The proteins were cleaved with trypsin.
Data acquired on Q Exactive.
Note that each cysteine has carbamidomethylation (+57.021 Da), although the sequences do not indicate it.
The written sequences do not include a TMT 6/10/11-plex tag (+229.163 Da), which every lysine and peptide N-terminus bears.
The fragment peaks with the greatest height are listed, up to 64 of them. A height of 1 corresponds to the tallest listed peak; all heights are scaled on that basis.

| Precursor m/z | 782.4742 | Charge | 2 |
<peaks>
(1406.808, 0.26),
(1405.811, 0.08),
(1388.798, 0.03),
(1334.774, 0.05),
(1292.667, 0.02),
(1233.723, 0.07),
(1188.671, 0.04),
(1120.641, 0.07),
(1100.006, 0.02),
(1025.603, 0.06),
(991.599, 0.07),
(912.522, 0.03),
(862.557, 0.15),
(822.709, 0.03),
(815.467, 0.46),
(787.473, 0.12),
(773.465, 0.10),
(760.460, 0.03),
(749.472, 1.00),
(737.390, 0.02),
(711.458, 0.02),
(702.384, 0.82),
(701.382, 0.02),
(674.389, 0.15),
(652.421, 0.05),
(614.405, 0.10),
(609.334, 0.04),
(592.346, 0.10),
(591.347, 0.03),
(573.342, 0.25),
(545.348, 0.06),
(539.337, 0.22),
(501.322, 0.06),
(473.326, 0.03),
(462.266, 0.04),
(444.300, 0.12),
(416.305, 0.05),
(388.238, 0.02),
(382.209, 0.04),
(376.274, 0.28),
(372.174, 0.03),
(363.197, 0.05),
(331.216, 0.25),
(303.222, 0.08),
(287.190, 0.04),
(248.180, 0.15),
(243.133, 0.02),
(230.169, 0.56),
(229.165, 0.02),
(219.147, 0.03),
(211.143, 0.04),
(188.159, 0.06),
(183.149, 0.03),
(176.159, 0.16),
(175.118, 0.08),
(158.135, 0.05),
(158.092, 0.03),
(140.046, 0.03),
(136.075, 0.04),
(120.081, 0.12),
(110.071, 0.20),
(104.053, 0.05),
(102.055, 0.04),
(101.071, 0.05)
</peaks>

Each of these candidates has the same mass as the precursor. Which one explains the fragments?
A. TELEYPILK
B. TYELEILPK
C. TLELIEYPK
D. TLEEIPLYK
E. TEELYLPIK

D
Matched b and y ions stand at 8 for A, 5 for B, 9 for C, 16 for D and 6 for E.

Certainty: 0.99
Ions assigned:
102.055 → immonium E
136.075 → immonium Y
183.149 → IP-CO internal
211.143 → IP internal
230.169 → tag ion
243.133 → LE internal
303.222 → a1
331.216 → b1
372.174 → LEE internal
376.274 → y1
416.305 → a2
444.300 → b2
539.337 → y2
545.348 → a3
573.342 → b3
652.421 → y3
674.389 → a4
702.384 → b4
749.472 → y4
773.465 → prec-H2O²⁺
787.473 → a5
815.467 → b5
862.557 → y5
912.522 → b6
991.599 → y6
1025.603 → b7
1120.641 → y7
1188.671 → b8
1233.723 → y8